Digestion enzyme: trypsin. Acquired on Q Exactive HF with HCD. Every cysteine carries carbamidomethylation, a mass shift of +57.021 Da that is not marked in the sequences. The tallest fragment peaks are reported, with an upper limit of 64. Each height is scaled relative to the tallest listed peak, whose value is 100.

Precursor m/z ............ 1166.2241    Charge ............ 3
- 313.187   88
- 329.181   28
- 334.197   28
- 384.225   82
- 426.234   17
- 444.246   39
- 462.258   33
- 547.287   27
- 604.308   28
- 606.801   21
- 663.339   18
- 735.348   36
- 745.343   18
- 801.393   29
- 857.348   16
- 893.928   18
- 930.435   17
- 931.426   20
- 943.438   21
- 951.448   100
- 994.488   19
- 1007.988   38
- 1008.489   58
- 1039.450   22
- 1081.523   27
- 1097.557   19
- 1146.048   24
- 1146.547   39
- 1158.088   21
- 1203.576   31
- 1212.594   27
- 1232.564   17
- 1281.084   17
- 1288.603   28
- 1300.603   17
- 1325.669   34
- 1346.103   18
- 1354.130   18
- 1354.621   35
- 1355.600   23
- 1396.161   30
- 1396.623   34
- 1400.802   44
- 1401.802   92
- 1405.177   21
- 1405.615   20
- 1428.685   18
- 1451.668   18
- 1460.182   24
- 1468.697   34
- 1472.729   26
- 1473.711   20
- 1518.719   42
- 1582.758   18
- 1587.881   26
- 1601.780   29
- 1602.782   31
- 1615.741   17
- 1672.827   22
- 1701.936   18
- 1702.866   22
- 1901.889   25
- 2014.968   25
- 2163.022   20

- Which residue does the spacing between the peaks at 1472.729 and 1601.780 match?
  Gap 129.051: glutamate (E), residue mass 129.043.

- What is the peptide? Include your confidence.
  1. AIQAYGMKPHDIFEANDLFENGNMTQVQTTL, 0.99

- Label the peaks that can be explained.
  334.197: y3, 462.258: y4, 313.187: b3, 384.225: b4, 547.287: b5, 604.308: b6, 735.348: b7, 1097.557: b10, 1212.594: b11, 606.801: b11^2, 1325.669: b12, 663.339: b12^2, 1472.729: b13, 1601.780: b14, 801.393: b14^2, 1672.827: b15, 893.928: b16^2, 1901.889: b17, 951.448: b17^2, 2014.968: b18, 1007.988: b18^2, 1081.523: b19^2, 1146.048: b20^2, 1288.603: b23^2, 1354.130: b24^2, 444.246: y4-18, 329.181: TQV internal, 1008.489: b18^2 iso1, 1146.547: b20^2 iso1, 1354.621: b24^2 iso1, 1602.782: b14 iso1

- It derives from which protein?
  Calponin-3 (CNN3, Q15417), residues 92 to 122.

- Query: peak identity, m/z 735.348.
  Assignment for m/z 735.348: b7, i.e. the first 7 residues (AIQAYGM), charge 1+.